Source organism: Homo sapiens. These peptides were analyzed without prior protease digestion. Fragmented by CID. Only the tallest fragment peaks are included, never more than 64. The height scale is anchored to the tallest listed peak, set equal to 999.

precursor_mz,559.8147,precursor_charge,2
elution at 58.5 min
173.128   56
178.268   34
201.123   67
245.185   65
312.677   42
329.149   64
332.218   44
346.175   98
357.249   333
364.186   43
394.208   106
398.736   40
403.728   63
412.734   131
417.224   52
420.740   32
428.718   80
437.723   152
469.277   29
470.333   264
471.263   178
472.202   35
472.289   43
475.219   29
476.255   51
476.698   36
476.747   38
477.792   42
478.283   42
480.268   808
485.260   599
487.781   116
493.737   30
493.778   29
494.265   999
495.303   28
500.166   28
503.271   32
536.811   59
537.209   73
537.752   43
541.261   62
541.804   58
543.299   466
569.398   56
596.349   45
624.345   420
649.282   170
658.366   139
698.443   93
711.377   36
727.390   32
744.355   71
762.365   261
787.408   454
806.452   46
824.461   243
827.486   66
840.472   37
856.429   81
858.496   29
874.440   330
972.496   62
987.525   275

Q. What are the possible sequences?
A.
  YPRQLESLI (99%)

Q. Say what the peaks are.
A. 173.128: internal SL-CO, 201.123: internal SL, 245.185: y2, 332.218: y3, 394.208: b6 2+, 417.224: b3, 428.718: b7-H2O 2+, 437.723: b7 2+, 469.277: y8-H2O 2+, 478.283: y8 2+, 485.260: b8-H2O 2+, 494.265: b8 2+, 495.303: internal PRQL, 624.345: internal PRQLE, 658.366: b5, 711.377: internal PRQLES, 787.408: b6, 856.429: b7-H2O, 858.496: y7, 874.440: b7, 987.525: b8

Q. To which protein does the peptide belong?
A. DNA replication licensing factor MCM4 (MCM4, P33991), residues 730 to 738.

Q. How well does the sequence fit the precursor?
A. Calc. m/z 559.8139, error +1.5 ppm.